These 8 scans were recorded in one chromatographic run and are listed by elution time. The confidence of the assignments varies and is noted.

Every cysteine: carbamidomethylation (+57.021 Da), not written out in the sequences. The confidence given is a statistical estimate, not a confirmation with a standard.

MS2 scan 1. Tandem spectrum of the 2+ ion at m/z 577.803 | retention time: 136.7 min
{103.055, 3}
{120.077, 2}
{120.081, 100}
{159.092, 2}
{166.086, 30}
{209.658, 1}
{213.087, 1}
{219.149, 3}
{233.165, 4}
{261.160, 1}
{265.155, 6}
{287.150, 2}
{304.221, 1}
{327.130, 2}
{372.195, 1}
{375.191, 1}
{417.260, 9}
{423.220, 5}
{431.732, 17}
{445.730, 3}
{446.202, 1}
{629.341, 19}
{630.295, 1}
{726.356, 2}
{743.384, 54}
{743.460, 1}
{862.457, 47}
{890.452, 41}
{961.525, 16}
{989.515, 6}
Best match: none found

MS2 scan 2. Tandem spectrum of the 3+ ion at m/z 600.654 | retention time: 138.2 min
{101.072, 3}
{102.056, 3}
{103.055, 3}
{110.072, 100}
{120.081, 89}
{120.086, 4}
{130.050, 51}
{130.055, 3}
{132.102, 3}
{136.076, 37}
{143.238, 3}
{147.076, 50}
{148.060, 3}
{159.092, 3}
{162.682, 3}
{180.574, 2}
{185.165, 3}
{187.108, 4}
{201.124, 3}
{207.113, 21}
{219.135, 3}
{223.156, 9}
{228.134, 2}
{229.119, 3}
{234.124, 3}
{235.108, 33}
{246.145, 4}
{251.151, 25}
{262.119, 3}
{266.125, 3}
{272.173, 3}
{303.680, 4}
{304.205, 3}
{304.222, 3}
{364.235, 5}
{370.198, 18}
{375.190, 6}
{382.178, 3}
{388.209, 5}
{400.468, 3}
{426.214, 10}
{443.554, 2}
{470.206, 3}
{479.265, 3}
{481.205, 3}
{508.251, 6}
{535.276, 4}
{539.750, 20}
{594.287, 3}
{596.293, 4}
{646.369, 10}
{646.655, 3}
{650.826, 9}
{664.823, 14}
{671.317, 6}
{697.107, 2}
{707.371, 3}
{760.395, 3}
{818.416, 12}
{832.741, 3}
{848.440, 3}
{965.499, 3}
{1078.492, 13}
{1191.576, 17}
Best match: HLHFVDVDDLHIIVQ
Confidence: 0.99
Could also be: none in contention
Modifications: none | Monoisotopic mass: 1798.9366 Da | Matched intensity: 65% | Protein match: von Willebrand factor A domain-containing protein 1 (VWA1, Q6PCB0)
Peaks accounted for:
{101.072, 3} "imm(Q)"
{102.056, 3} "n/a"
{103.055, 3} "n/a"
{110.072, 100} "imm(H)"
{120.081, 89} "imm(F)"
{120.086, 4} "n/a"
{130.050, 51} "y1-NH3"
{130.055, 3} "n/a"
{132.102, 3} "n/a"
{136.076, 37} "n/a"
{143.238, 3} "n/a"
{147.076, 50} "y1"
{148.060, 3} "n/a"
{159.092, 3} "n/a"
{162.682, 3} "n/a"
{180.574, 2} "n/a"
{185.165, 3} "n/a"
{187.108, 4} "n/a"
{201.124, 3} "n/a"
{207.113, 21} "n/a"
{219.135, 3} "n/a"
{223.156, 9} "a2"
{228.134, 2} "y2-H2O"
{229.119, 3} "y2-NH3"
{234.124, 3} "n/a"
{235.108, 33} "n/a"
{246.145, 4} "y2"
{251.151, 25} "b2"
{262.119, 3} "n/a"
{266.125, 3} "n/a"
{272.173, 3} "n/a"
{303.680, 4} "n/a"
{304.205, 3} "n/a"
{304.222, 3} "n/a"
{364.235, 5} "internal LHI"
{370.198, 18} "b3-H2O"
{375.190, 6} "b6 2+"
{382.178, 3} "n/a"
{388.209, 5} "b3"
{400.468, 3} "n/a"
{426.214, 10} "n/a"
{443.554, 2} "n/a"
{470.206, 3} "n/a"
{479.265, 3} "internal DLHI"
{481.205, 3} "internal DDLH"
{508.251, 6} "n/a"
{535.276, 4} "b4"
{539.750, 20} "b9 2+"
{594.287, 3} "n/a"
{596.293, 4} "b10 2+"
{646.369, 10} "n/a"
{646.655, 3} "n/a"
{650.826, 9} "n/a"
{664.823, 14} "b11 2+"
{671.317, 6} "n/a"
{697.107, 2} "n/a"
{707.371, 3} "n/a"
{760.395, 3} "n/a"
{818.416, 12} "n/a"
{832.741, 3} "n/a"
{848.440, 3} "b7"
{965.499, 3} "n/a"
{1078.492, 13} "b9"
{1191.576, 17} "b10"

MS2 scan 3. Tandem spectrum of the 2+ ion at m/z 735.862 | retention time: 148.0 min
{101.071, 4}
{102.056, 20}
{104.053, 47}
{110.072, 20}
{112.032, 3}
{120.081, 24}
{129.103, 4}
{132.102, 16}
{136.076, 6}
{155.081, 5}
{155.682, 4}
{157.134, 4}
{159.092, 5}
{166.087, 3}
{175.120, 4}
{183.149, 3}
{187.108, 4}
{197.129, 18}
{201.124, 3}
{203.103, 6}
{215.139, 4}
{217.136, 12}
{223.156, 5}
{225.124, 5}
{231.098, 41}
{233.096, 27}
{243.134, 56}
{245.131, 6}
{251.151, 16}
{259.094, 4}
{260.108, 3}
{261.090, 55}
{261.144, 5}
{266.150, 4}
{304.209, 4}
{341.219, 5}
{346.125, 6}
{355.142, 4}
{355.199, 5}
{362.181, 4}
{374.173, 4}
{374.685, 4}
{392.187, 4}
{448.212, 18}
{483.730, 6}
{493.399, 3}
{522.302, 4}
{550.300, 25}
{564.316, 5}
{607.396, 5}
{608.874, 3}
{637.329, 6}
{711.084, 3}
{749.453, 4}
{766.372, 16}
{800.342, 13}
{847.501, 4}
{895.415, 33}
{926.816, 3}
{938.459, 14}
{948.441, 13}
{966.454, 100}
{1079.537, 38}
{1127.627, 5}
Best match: HLEGLSEEAIMEL
Confidence: 0.99
Could also be: none in contention
Modifications: none | Monoisotopic mass: 1469.7072 Da | Matched intensity: 78% | Protein match: Phosphoglycerate mutase 1 (PGAM1, P18669)
Peaks accounted for:
{101.071, 4} "n/a"
{102.056, 20} "imm(E)"
{104.053, 47} "imm(M)"
{110.072, 20} "imm(H)"
{112.032, 3} "n/a"
{120.081, 24} "n/a"
{129.103, 4} "n/a"
{132.102, 16} "y1"
{136.076, 6} "n/a"
{155.081, 5} "n/a"
{155.682, 4} "n/a"
{157.134, 4} "n/a"
{159.092, 5} "n/a"
{166.087, 3} "n/a"
{175.120, 4} "n/a"
{183.149, 3} "n/a"
{187.108, 4} "n/a"
{197.129, 18} "n/a"
{201.124, 3} "internal LS"
{203.103, 6} "n/a"
{215.139, 4} "n/a"
{217.136, 12} "internal IM-CO"
{223.156, 5} "a2"
{225.124, 5} "n/a"
{231.098, 41} "internal EE-CO"
{233.096, 27} "internal ME-CO"
{243.134, 56} "y2-H2O"
{245.131, 6} "internal IM"
{251.151, 16} "b2"
{259.094, 4} "internal EE"
{260.108, 3} "n/a"
{261.090, 55} "internal ME"
{261.144, 5} "y2"
{266.150, 4} "n/a"
{304.209, 4} "n/a"
{341.219, 5} "n/a"
{346.125, 6} "internal SEE"
{355.142, 4} "n/a"
{355.199, 5} "n/a"
{362.181, 4} "b3-H2O"
{374.173, 4} "y3-H2O"
{374.685, 4} "b7-H2O 2+"
{392.187, 4} "y3"
{448.212, 18} "b8 2+"
{483.730, 6} "b9 2+"
{493.399, 3} "n/a"
{522.302, 4} "a5"
{550.300, 25} "b5"
{564.316, 5} "n/a"
{607.396, 5} "n/a"
{608.874, 3} "n/a"
{637.329, 6} "b6"
{711.084, 3} "n/a"
{749.453, 4} "n/a"
{766.372, 16} "b7"
{800.342, 13} "n/a"
{847.501, 4} "n/a"
{895.415, 33} "b8"
{926.816, 3} "n/a"
{938.459, 14} "a9"
{948.441, 13} "b9-H2O"
{966.454, 100} "b9"
{1079.537, 38} "b10"
{1127.627, 5} "n/a"

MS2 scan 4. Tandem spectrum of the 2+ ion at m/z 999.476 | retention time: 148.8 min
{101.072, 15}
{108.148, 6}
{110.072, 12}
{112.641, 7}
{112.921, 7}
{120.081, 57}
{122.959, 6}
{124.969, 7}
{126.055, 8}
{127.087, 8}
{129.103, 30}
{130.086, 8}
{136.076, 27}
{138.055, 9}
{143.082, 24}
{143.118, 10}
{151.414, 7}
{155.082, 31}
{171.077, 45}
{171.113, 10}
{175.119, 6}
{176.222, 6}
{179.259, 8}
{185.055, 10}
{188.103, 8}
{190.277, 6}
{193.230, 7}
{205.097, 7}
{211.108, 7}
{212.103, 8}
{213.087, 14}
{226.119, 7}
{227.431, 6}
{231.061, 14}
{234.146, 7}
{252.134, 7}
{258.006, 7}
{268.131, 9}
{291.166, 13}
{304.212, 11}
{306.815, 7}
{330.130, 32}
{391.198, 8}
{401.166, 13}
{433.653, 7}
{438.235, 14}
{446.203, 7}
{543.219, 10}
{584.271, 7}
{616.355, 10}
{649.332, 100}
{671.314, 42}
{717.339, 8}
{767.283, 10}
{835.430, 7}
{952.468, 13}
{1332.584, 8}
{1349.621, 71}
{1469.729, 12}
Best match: DDVAQTDLLQIDPNFGSK with a sodium ion in place of a proton (+21.982 Da); the site is not settled
Confidence: 0.90
Could also be: none in contention
Protein match: Amino acid transporter heavy chain SLC3A2 (SLC3A2, P08195)
Peaks accounted for:
{101.072, 15} "imm(Q)"
{108.148, 6} "n/a"
{110.072, 12} "n/a"
{112.641, 7} "n/a"
{112.921, 7} "n/a"
{120.081, 57} "imm(F)"
{122.959, 6} "n/a"
{124.969, 7} "n/a"
{126.055, 8} "n/a"
{127.087, 8} "n/a"
{129.103, 30} "y1-H2O"
{130.086, 8} "y1-NH3"
{136.076, 27} "n/a"
{138.055, 9} "n/a"
{143.082, 24} "n/a"
{143.118, 10} "internal VA-CO"
{151.414, 7} "n/a"
{155.082, 31} "n/a"
{171.077, 45} "n/a"
{171.113, 10} "internal VA"
{175.119, 6} "n/a"
{176.222, 6} "n/a"
{179.259, 8} "n/a"
{185.055, 10} "n/a"
{188.103, 8} "n/a"
{190.277, 6} "n/a"
{193.230, 7} "n/a"
{205.097, 7} "internal FG"
{211.108, 7} "n/a"
{212.103, 8} "internal PN"
{213.087, 14} "internal DP"
{226.119, 7} "n/a"
{227.431, 6} "n/a"
{231.061, 14} "b2"
{234.146, 7} "y2"
{252.134, 7} "n/a"
{258.006, 7} "n/a"
{268.131, 9} "n/a"
{291.166, 13} "y3"
{304.212, 11} "n/a"
{306.815, 7} "n/a"
{330.130, 32} "b3"
{391.198, 8} "n/a"
{401.166, 13} "b4"
{433.653, 7} "n/a"
{438.235, 14} "y4"
{446.203, 7} "n/a"
{543.219, 10} "n/a"
{584.271, 7} "n/a"
{616.355, 10} "n/a"
{649.332, 100} "y6"
{671.314, 42} "n/a"
{717.339, 8} "n/a"
{767.283, 10} "b7"
{835.430, 7} "n/a"
{952.468, 13} "n/a"
{1332.584, 8} "b12-NH3"
{1349.621, 71} "b12"
{1469.729, 12} "y13"

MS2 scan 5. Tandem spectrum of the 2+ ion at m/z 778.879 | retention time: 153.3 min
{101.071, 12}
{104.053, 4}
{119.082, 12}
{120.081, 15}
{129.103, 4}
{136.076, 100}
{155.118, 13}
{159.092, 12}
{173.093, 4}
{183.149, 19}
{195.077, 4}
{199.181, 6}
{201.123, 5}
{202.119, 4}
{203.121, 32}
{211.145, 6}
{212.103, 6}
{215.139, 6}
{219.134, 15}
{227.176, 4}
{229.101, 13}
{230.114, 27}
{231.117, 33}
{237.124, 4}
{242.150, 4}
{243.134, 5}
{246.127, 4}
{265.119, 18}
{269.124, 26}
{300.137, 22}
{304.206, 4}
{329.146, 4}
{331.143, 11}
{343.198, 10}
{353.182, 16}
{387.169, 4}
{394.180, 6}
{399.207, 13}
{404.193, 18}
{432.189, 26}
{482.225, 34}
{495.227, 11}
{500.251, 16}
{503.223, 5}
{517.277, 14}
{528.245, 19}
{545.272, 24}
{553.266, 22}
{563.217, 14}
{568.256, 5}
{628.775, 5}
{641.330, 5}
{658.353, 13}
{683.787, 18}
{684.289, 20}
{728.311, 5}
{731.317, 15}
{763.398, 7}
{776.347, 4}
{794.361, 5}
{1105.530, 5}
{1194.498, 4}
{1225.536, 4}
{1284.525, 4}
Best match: VMYTPMAPGNYLIS
Confidence: 0.85
Could also be: none in contention
Modifications: none | Monoisotopic mass: 1555.7415 Da | Matched intensity: 41% | Protein match: Filamin-B (FLNB, O75369)
Peaks accounted for:
{101.071, 12} "n/a"
{104.053, 4} "imm(M)"
{119.082, 12} "n/a"
{120.081, 15} "n/a"
{129.103, 4} "n/a"
{136.076, 100} "imm(Y)"
{155.118, 13} "n/a"
{159.092, 12} "n/a"
{173.093, 4} "n/a"
{183.149, 19} "n/a"
{195.077, 4} "n/a"
{199.181, 6} "n/a"
{201.123, 5} "y2-H2O"
{202.119, 4} "n/a"
{203.121, 32} "a2"
{211.145, 6} "n/a"
{212.103, 6} "n/a"
{215.139, 6} "n/a"
{219.134, 15} "y2"
{227.176, 4} "n/a"
{229.101, 13} "n/a"
{230.114, 27} "n/a"
{231.117, 33} "b2"
{237.124, 4} "n/a"
{242.150, 4} "n/a"
{243.134, 5} "n/a"
{246.127, 4} "n/a"
{265.119, 18} "n/a"
{269.124, 26} "internal PGN"
{300.137, 22} "internal PMA"
{304.206, 4} "n/a"
{329.146, 4} "n/a"
{331.143, 11} "n/a"
{343.198, 10} "n/a"
{353.182, 16} "n/a"
{387.169, 4} "n/a"
{394.180, 6} "b3"
{399.207, 13} "n/a"
{404.193, 18} "n/a"
{432.189, 26} "internal PGNY"
{482.225, 34} "n/a"
{495.227, 11} "b4"
{500.251, 16} "n/a"
{503.223, 5} "n/a"
{517.277, 14} "n/a"
{528.245, 19} "n/a"
{545.272, 24} "internal PGNYL"
{553.266, 22} "n/a"
{563.217, 14} "n/a"
{568.256, 5} "internal PMAPGN"
{628.775, 5} "n/a"
{641.330, 5} "n/a"
{658.353, 13} "internal PGNYLI"
{683.787, 18} "n/a"
{684.289, 20} "n/a"
{728.311, 5} "n/a"
{731.317, 15} "n/a"
{763.398, 7} "y7"
{776.347, 4} "b7-H2O"
{794.361, 5} "b7"
{1105.530, 5} "n/a"
{1194.498, 4} "n/a"
{1225.536, 4} "b11"
{1284.525, 4} "n/a"

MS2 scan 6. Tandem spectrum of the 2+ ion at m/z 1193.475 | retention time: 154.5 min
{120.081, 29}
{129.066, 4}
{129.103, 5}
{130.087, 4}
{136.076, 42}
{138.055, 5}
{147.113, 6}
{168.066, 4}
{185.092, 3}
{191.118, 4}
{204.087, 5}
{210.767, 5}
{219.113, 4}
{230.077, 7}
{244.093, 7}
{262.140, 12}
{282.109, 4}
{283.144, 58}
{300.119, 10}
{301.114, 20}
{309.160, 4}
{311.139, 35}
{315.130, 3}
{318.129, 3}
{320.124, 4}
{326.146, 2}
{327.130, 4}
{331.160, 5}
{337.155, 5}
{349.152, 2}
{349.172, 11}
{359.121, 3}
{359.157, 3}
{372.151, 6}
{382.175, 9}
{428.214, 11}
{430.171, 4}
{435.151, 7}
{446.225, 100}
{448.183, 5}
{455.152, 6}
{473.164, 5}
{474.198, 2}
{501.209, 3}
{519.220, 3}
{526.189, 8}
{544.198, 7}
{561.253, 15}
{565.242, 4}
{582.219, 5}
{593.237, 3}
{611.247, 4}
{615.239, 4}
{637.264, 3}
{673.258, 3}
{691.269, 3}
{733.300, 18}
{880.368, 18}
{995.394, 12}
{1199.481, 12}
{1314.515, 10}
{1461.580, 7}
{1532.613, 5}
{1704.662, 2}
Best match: YFAGGDAGDAFDGFDFGDDPSDK
Confidence: 0.99
Could also be: none in contention
Modifications: none | Monoisotopic mass: 2384.9346 Da | Matched intensity: 82% | Protein match: Fibrinogen gamma chain (FGG, P02679)
Peaks accounted for:
{120.081, 29} "imm(F)"
{129.066, 4} "internal AG"
{129.103, 5} "y1-H2O"
{130.087, 4} "y1-NH3"
{136.076, 42} "imm(Y)"
{138.055, 5} "n/a"
{147.113, 6} "y1"
{168.066, 4} "n/a"
{185.092, 3} "internal PS"
{191.118, 4} "internal FA-CO"
{204.087, 5} "n/a"
{210.767, 5} "n/a"
{219.113, 4} "internal FA"
{230.077, 7} "internal GGD"
{244.093, 7} "internal GDA"
{262.140, 12} "y2"
{282.109, 4} "internal DPS-H2O"
{283.144, 58} "a2"
{300.119, 10} "internal DPS"
{301.114, 20} "internal AGGD"
{309.160, 4} "n/a"
{311.139, 35} "b2"
{315.130, 3} "internal AGDA"
{318.129, 3} "n/a"
{320.124, 4} "internal FDG"
{326.146, 2} "n/a"
{327.130, 4} "n/a"
{331.160, 5} "y3-H2O"
{337.155, 5} "n/a"
{349.152, 2} "n/a"
{349.172, 11} "y3"
{359.121, 3} "internal DAGD"
{359.157, 3} "n/a"
{372.151, 6} "n/a"
{382.175, 9} "b3"
{428.214, 11} "y4-H2O"
{430.171, 4} "n/a"
{435.151, 7} "internal DGFD"
{446.225, 100} "y4"
{448.183, 5} "n/a"
{455.152, 6} "n/a"
{473.164, 5} "n/a"
{474.198, 2} "n/a"
{501.209, 3} "n/a"
{519.220, 3} "n/a"
{526.189, 8} "n/a"
{544.198, 7} "n/a"
{561.253, 15} "y5"
{565.242, 4} "n/a"
{582.219, 5} "n/a"
{593.237, 3} "b6-H2O"
{611.247, 4} "b6"
{615.239, 4} "n/a"
{637.264, 3} "n/a"
{673.258, 3} "n/a"
{691.269, 3} "n/a"
{733.300, 18} "y7"
{880.368, 18} "y8"
{995.394, 12} "y9"
{1199.481, 12} "y11"
{1314.515, 10} "y12"
{1461.580, 7} "y13"
{1532.613, 5} "y14"
{1704.662, 2} "y16"

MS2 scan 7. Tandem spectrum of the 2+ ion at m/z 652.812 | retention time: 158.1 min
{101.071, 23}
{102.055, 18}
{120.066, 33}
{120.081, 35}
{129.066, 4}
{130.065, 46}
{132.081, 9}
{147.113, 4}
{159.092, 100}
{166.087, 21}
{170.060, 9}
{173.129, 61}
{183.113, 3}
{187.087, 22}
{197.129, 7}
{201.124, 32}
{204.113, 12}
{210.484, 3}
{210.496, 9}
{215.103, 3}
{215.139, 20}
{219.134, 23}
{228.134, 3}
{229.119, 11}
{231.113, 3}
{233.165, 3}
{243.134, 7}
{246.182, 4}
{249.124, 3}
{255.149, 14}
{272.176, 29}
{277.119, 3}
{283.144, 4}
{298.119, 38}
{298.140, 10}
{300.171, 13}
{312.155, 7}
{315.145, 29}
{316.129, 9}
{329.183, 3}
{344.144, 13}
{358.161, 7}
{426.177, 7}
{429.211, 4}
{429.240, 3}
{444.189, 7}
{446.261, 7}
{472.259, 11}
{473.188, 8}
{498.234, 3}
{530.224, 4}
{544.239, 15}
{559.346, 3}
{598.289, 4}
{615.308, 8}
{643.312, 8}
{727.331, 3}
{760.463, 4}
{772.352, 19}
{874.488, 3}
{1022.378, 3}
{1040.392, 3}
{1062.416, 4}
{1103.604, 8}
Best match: WLEDVEWQVT
Confidence: 0.99
Could also be: none in contention
Modifications: none | Monoisotopic mass: 1303.6085 Da | Matched intensity: 43% | Protein match: Spectrin alpha chain, erythrocytic 1 (SPTA1, P02549)
Peaks accounted for:
{101.071, 23} "imm(Q)"
{102.055, 18} "y1-H2O"
{120.066, 33} "y1"
{120.081, 35} "n/a"
{129.066, 4} "n/a"
{130.065, 46} "n/a"
{132.081, 9} "n/a"
{147.113, 4} "n/a"
{159.092, 100} "imm(W)"
{166.087, 21} "n/a"
{170.060, 9} "n/a"
{173.129, 61} "n/a"
{183.113, 3} "n/a"
{187.087, 22} "n/a"
{197.129, 7} "n/a"
{201.124, 32} "y2-H2O"
{204.113, 12} "n/a"
{210.484, 3} "n/a"
{210.496, 9} "n/a"
{215.103, 3} "n/a"
{215.139, 20} "n/a"
{219.134, 23} "y2"
{228.134, 3} "n/a"
{229.119, 11} "n/a"
{231.113, 3} "n/a"
{233.165, 3} "n/a"
{243.134, 7} "n/a"
{246.182, 4} "n/a"
{249.124, 3} "n/a"
{255.149, 14} "n/a"
{272.176, 29} "a2"
{277.119, 3} "n/a"
{283.144, 4} "n/a"
{298.119, 38} "n/a"
{298.140, 10} "n/a"
{300.171, 13} "b2"
{312.155, 7} "n/a"
{315.145, 29} "n/a"
{316.129, 9} "n/a"
{329.183, 3} "y3-H2O"
{344.144, 13} "internal EDV"
{358.161, 7} "internal LED"
{426.177, 7} "internal EWQ-H2O"
{429.211, 4} "b3"
{429.240, 3} "n/a"
{444.189, 7} "internal EWQ"
{446.261, 7} "n/a"
{472.259, 11} "n/a"
{473.188, 8} "internal EDVE"
{498.234, 3} "n/a"
{530.224, 4} "internal DVEW"
{544.239, 15} "b4"
{559.346, 3} "n/a"
{598.289, 4} "n/a"
{615.308, 8} "n/a"
{643.312, 8} "b5"
{727.331, 3} "n/a"
{760.463, 4} "n/a"
{772.352, 19} "b6"
{874.488, 3} "n/a"
{1022.378, 3} "n/a"
{1040.392, 3} "n/a"
{1062.416, 4} "n/a"
{1103.604, 8} "n/a"

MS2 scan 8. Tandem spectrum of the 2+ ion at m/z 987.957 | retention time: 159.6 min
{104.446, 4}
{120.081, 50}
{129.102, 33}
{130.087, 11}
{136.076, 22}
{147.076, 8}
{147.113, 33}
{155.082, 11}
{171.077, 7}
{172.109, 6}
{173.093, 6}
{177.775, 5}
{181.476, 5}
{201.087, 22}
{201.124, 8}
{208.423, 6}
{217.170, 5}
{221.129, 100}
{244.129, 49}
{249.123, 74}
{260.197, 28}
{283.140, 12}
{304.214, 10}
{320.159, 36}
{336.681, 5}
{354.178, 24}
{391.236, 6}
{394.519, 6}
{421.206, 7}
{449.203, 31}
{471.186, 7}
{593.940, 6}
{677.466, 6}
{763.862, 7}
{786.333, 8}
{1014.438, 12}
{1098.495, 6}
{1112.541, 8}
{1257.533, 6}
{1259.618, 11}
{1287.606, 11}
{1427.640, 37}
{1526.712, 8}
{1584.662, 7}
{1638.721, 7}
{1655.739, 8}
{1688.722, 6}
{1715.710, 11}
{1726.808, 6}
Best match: TFAEVTDLDNEVNNMLK and a sodium ion in place of a proton (+21.982 Da), position not fixed by the fragments
Confidence: 0.90
Could also be: none in contention
Protein match: Laminin subunit gamma-1 (LAMC1, P11047)
Peaks accounted for:
{104.446, 4} "n/a"
{120.081, 50} "imm(F)"
{129.102, 33} "y1-H2O"
{130.087, 11} "y1-NH3"
{136.076, 22} "n/a"
{147.076, 8} "n/a"
{147.113, 33} "y1"
{155.082, 11} "n/a"
{171.077, 7} "n/a"
{172.109, 6} "n/a"
{173.093, 6} "internal AE-CO"
{177.775, 5} "n/a"
{181.476, 5} "n/a"
{201.087, 22} "internal AE"
{201.124, 8} "internal VT"
{208.423, 6} "n/a"
{217.170, 5} "n/a"
{221.129, 100} "a2"
{244.129, 49} "n/a"
{249.123, 74} "b2"
{260.197, 28} "y2"
{283.140, 12} "n/a"
{304.214, 10} "n/a"
{320.159, 36} "b3"
{336.681, 5} "n/a"
{354.178, 24} "n/a"
{391.236, 6} "y3"
{394.519, 6} "n/a"
{421.206, 7} "a4"
{449.203, 31} "b4"
{471.186, 7} "n/a"
{593.940, 6} "n/a"
{677.466, 6} "n/a"
{763.862, 7} "y13 2+"
{786.333, 8} "n/a"
{1014.438, 12} "b9"
{1098.495, 6} "y9"
{1112.541, 8} "n/a"
{1257.533, 6} "b11"
{1259.618, 11} "n/a"
{1287.606, 11} "n/a"
{1427.640, 37} "y12"
{1526.712, 8} "y13"
{1584.662, 7} "b14"
{1638.721, 7} "y14-NH3"
{1655.739, 8} "y14"
{1688.722, 6} "n/a"
{1715.710, 11} "b15"
{1726.808, 6} "y15"

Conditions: The analysed material came from Homo sapiens. Recorded for this sample: material: brain microvessels; extract: tryptic peptides (FASP). Cleaved with trypsin. The spectra come from Q Exactive HF, and fragmentation was by HCD.